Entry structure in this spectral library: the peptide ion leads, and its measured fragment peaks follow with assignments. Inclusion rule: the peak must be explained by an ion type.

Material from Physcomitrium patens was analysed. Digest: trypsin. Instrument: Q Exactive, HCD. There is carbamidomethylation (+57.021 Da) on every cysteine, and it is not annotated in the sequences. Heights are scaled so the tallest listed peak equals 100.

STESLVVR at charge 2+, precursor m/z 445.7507
'102.055','23' imm E
'161.092','50' a2+
'171.077','48' b2-H2O+
'175.119','32' y1+
'189.087','48' b2+
'274.186','17' y2+
'300.119','16' b3-H2O+
'373.256','34' y3+
'405.162','7' b4+
'486.341','20' y4+
'573.372','96' y5+
'684.404','19' y6-H2O+
'702.415','100' y6+
Estimated probability: 99%

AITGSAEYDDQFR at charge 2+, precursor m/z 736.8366
'131.082','13' internal TG-CO
'157.133','100' a2+
'159.076','17' internal TG
'175.119','18' y1+
'185.128','49' b2+
'288.121','10' internal SAE
'325.189','13' b4-H2O+
'450.245','26' y3+
'565.274','20' y4+
'680.295','14' y5+
'843.366','51' y6+
'972.407','52' y7+
'1043.433','27' y8+
'1130.465','14' y9+
'1187.488','40' y10+
'1288.527','39' y11+
Estimated probability: 99%

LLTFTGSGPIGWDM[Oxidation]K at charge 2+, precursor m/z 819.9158
'120.081','87' imm F
'129.102','22' y1-H2O+
'199.181','100' a2+
'227.175','61' b2+
'294.147','20' y2+
'310.212','39' b3-H2O+
'328.222','45' b3+
'409.171','27' y3+
'652.275','51' y5+
'919.441','47' y8+
'1006.450','27' y9+
'1026.546','23' b11-H2O+
'1063.481','51' y10+
'1164.518','58' y11+
Estimated probability: 99%

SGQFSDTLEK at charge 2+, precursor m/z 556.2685
'101.071','80' imm Q
'102.056','25' imm E
'117.066','25' a2+
'120.081','32' imm F
'129.102','46' y1-H2O+
'130.086','28' y1-NH3+
'145.060','60' b2+
'147.113','45' y1+
'258.146','17' y2-H2O+
'273.118','15' b3+
'276.157','21' y2+
'475.232','32' y8-H2O++
'490.284','28' y4+
'692.346','68' y6+
'839.418','100' y7+
Estimated probability: 99%

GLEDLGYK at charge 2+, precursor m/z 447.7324
'102.055','7' imm E
'129.102','12' y1-H2O+
'130.086','8' y1-NH3+
'143.118','100' a2+
'147.113','11' y1+
'171.112','19' b2+
'310.175','9' y2+
'367.196','12' y3+
'397.171','7' b4-H2O+
'480.281','14' y4+
'595.308','13' y5+
'706.342','10' y6-H2O+
'724.350','28' y6+
Estimated probability: 99%